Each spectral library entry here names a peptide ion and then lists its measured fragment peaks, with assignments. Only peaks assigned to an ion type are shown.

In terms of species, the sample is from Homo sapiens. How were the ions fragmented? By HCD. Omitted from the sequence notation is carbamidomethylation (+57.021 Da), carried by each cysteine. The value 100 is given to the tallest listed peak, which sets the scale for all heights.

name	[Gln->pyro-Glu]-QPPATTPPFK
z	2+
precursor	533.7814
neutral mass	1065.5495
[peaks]
74.061 ... 5 (imm T)
84.045 ... 10 (a1)
84.082 ... 12 (imm K-NH3)
101.071 ... 11 (imm Q)
120.081 ... 30 (imm F)
129.102 ... 25 (y1-H2O)
130.087 ... 16 (y1-NH3)
141.102 ... 29 (PA-CO internal)
147.113 ... 33 (y1)
169.097 ... 33 (PA internal)
181.097 ... 48 (a2)
209.092 ... 71 (b2)
252.134 ... 12 (PAT-H2O internal)
270.144 ... 18 (PAT internal)
278.150 ... 4 (a3)
294.182 ... 3 (y2)
306.146 ... 28 (b3)
342.181 ... 5 (PPF internal)
391.233 ... 10 (y3)
420.734 ... 15 (y8-H2O^2+)
429.741 ... 29 (y8^2+)
488.287 ... 100 (y4)
561.264 ... 3 (b6-H2O)
589.337 ... 26 (y5)
690.382 ... 32 (y6)
761.421 ... 27 (y7)
840.467 ... 3 (y8-H2O)
858.470 ... 33 (y8)
Estimated confidence: very strong, 99%

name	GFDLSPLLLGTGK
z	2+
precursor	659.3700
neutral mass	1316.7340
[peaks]
120.081 ... 100 (imm F)
129.102 ... 12 (y1-H2O)
130.086 ... 3 (y1-NH3)
147.113 ... 8 (y1)
177.102 ... 35 (a2)
205.097 ... 50 (b2)
216.098 ... 3 (GTG internal)
292.129 ... 2 (a3)
305.181 ... 4 (y3)
316.149 ... 6 (DLS internal)
320.123 ... 41 (b3)
324.228 ... 8 (PLL internal)
329.181 ... 4 (LGTG internal)
362.203 ... 14 (y4)
475.286 ... 10 (y5)
588.371 ... 9 (y6)
730.382 ... 3 (b7)
798.508 ... 37 (y8)
885.539 ... 23 (y9)
1113.646 ... 3 (y11)
Estimated confidence: strong, 90%

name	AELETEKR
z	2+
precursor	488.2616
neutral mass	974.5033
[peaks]
173.094 ... 49 (a2)
175.121 ... 19 (y1)
201.089 ... 62 (b2)
215.141 ... 14 (EL-CO internal)
225.125 ... 1 (EL-H2O internal)
243.137 ... 11 (EL internal)
258.152 ... 2 (y4-H2O^2+)
267.159 ... 2 (y4^2+)
303.217 ... 32 (y2)
314.174 ... 10 (b3)
322.675 ... 7 (y5-H2O^2+)
331.680 ... 6 (y5^2+)
379.218 ... 8 (y6-H2O^2+)
388.223 ... 63 (y6^2+)
432.259 ... 10 (y3)
443.218 ... 2 (b4)
443.740 ... 35 (y7-H2O^2+)
452.745 ... 13 (y7^2+)
479.261 ... 2 (precursor-H2O^2+)
479.754 ... 1 (precursor-NH3^2+)
515.301 ... 2 (y4-H2O)
516.280 ... 1 (y4-NH3)
533.310 ... 66 (y4)
644.340 ... 12 (y5-H2O)
662.352 ... 74 (y5)
757.426 ... 4 (y6-H2O)
775.438 ... 100 (y6)
904.477 ... 6 (y7)
Estimated confidence: very strong, 99%